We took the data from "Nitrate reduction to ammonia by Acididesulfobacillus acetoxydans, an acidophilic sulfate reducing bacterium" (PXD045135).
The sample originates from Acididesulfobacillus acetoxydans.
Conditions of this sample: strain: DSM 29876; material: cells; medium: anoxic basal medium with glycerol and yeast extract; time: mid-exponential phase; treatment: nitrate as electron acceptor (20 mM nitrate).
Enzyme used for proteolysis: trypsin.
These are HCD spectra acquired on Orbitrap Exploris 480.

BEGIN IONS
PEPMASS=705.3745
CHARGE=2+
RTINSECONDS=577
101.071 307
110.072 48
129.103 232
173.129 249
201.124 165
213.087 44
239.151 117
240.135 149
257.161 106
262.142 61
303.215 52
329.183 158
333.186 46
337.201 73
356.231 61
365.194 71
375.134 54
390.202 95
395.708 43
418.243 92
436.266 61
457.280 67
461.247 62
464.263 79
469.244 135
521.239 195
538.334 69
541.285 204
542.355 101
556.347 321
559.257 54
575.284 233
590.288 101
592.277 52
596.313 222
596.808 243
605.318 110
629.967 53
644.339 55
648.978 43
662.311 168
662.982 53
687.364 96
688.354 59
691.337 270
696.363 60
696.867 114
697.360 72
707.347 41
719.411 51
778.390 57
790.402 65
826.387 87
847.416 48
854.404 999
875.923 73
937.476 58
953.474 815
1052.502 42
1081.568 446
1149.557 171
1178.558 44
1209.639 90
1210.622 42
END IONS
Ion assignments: 101.071 -> imm Q, 173.129 -> a2, 201.124 -> b2, 257.161 -> internal QK, 329.183 -> b3, 333.186 -> y3, 356.231 -> internal QKV, 457.280 -> b4, 461.247 -> y4, 538.334 -> b5-18, 541.285 -> y9^2+, 556.347 -> b5, 590.288 -> y5, 596.313 -> y10-18^2+, 596.808 -> y10-17^2+, 605.318 -> y10^2+, 691.337 -> y6, 696.363 -> precursor-18^2+, 696.867 -> precursor-17^2+, 719.411 -> b6, 854.404 -> y7, 953.474 -> y8, 1081.568 -> y9, 1209.639 -> y10
Sequences that fit:
* SLQKVYTEQTGR, 0.99
Modified residues: none
Chemical formula: C60H100N18O21
Precursor mass error: +2.4 ppm
Bonds covered: 8 of 11
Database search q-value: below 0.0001
Protein match: Beta-Ala-Xaa dipeptidase (DEACI_2857, A0A8S0WPU6)
Protein positions: 387-398
Organism: Acididesulfobacillus acetoxydans
Observed mass: 1408.734 Da
Apparently also in the isolation window: LGGHVNEASTPDFKEDDRK (3+, m/z 705.68): 303.215 -> y2, 365.194 -> b4, 418.243 -> y3, 464.263 -> b5, 662.311 -> y5, 707.347 -> b7, 778.390 -> b8, 937.476 -> y7, 1052.502 -> y8, 1149.557 -> y9